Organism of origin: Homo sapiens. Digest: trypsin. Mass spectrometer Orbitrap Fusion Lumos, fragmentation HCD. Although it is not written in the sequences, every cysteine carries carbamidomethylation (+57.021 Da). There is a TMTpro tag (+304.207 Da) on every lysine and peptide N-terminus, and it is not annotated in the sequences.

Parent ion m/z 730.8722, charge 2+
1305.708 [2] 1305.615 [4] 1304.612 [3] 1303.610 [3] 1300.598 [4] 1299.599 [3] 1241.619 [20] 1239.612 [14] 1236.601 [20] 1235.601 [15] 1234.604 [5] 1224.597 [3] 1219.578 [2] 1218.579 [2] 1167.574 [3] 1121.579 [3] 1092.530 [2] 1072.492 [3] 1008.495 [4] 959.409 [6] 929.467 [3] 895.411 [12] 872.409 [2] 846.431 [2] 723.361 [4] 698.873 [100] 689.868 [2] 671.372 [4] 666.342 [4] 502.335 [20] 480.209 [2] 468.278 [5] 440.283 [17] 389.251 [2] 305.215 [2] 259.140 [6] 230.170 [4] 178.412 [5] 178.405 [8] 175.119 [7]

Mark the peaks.
175.119 -> y1+; 389.251 -> y3+; 502.335 -> y4+; 846.431 -> y7+; 468.278 -> b1+; 959.409 -> b5+; 1072.492 -> b6+; 259.140 -> y2-NH3+; 929.467 -> y8-CH4SO+; 666.342 -> b3-CH4SO+; 895.411 -> b5-CH4SO+; 1008.495 -> b6-CH4SO+; 1121.579 -> b7-CH4SO+; 1167.574 -> b7-H2O+; 440.283 -> a1+; 698.873 -> parent-CH4SO++; 305.215 -> tag ion

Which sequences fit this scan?
YM[Oxidation]DNDLITR
Reliability: confident

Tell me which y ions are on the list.
y1, y3, y4 and y7.